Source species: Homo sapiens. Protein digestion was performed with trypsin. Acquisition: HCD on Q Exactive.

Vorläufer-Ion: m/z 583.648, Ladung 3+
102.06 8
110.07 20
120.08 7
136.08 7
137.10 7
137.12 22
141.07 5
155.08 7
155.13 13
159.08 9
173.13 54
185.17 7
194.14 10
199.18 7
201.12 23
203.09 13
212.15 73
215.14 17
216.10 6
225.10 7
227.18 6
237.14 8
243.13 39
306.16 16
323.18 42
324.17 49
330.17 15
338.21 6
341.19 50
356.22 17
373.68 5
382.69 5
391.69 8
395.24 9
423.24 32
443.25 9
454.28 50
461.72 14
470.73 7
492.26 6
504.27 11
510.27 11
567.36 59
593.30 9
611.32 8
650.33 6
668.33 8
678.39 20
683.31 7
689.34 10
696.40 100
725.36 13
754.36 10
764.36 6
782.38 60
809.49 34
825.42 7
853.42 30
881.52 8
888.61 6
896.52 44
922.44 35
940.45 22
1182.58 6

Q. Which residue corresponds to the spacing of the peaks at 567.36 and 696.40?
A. With a residue mass of 129.04, glutamate (E) matches the gap of 129.04.

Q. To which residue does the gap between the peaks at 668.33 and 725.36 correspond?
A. Observed difference: 57.03. Matching residue: glycine (G). Residue mass: 57.02.

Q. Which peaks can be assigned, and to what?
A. 102.06 E immonium | 110.07 H immonium | 137.12 y1-H2O | 141.07 internal TG-H2O | 155.13 y1 | 159.08 internal TG | 173.13 internal SL-CO | 194.14 y2-H2O | 199.18 internal LL-CO | 201.12 internal SL | 212.15 y2 | 215.14 internal LE-CO | 216.10 internal TGG | 225.10 internal SH | 227.18 internal LL | 237.14 internal HV | 243.13 internal LE | 323.18 y3-H2O | 324.17 b3 | 330.17 internal SLE | 338.21 internal LEL-H2O | 341.19 y3 | 356.22 internal LEL | 382.69 b9-H2O++ | 391.69 b9++ | 395.24 a4 | 423.24 b4 | 443.25 internal SLEL | 454.28 y4 | 461.72 b11-H2O++ | 470.73 b11++ | 492.26 b5-H2O | 510.27 b5 | 567.36 y5 | 593.30 b6-H2O | 611.32 b6 | 650.33 b7-H2O | 668.33 b7 | 678.39 y6-H2O | 696.40 y6 | 725.36 b8 | 764.36 b9-H2O | 782.38 b9 | 809.49 y7 | 825.42 a10 | 853.42 b10 | 896.52 y8 | 922.44 b11-H2O | 940.45 b11 | 1182.58 b13

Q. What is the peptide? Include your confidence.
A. VSHVSTGGGASLELLEGK[Label:13C(6)15N(2)] - near certain, 99%

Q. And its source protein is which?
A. Phosphoglycerate kinase 1 (PGK1, P00558), residues 389 to 406 (other genes whose proteins hold it: 1).

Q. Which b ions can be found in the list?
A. b3, b4, b5, b6, b7, b8, b9, b10, b11 and b13.

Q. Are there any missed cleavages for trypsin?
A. Missed cleavages: none.

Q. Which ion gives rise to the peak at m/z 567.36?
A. The ion y5 accounts for m/z 567.36: the last 5 residues (LLEGK), charge 1+.